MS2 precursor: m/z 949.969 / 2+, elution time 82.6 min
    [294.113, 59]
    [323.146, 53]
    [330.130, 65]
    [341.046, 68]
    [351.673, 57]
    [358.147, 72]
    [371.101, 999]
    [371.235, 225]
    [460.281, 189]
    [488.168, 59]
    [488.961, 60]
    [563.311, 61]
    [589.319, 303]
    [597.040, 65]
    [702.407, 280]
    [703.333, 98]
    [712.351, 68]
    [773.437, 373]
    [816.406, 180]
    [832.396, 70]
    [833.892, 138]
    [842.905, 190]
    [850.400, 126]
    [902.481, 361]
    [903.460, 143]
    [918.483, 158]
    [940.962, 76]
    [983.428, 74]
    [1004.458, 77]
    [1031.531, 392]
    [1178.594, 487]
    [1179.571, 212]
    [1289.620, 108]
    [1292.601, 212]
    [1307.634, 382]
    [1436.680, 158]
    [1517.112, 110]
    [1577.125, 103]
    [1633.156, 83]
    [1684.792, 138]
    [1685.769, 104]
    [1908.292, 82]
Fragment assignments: 330.13: internal-Q(+0.98)EA, 460.28: y4, 589.32: y5, 702.41: y6, 703.33: b6-H2O, 773.44: y7, 833.89: y14-H2O++, 842.91: y14++, 850.40: b7-H2O, 902.48: y8, 940.96: parent-H2O++, 1031.53: y9, 1178.59: y10, 1289.62: y11-H2O, 1292.60: b11-H2O, 1307.63: y11, 1436.68: y12, 1684.79: y14
Candidates, best first:
1. TITFEQ(+0.98)FQ(+0.98)EALEELAK (99%)
Modified residues: deamidation on Q6 and deamidation on Q8; Chemical formula: C86H131N17O31; Explained intensity: 56%; Bond coverage: 10 of 15; From protein: Tubulin polymerization-promoting protein (TPPP, O94811); Taxon: Homo sapiens; Precursor neutral mass: 1897.923 Da; Stretches of unproven order: T1-I2, T3-F4, E13-K16

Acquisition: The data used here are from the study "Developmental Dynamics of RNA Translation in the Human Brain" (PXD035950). Sample source (organism): Homo sapiens. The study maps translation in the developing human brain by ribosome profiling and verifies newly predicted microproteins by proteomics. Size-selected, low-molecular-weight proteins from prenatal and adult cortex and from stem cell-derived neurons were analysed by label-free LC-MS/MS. Experimental condition: material: cerebral cortex; time: adult. The proteins had been digested by trypsin. Spectra were acquired by CID fragmentation; the instrument was LTQ Orbitrap Velos.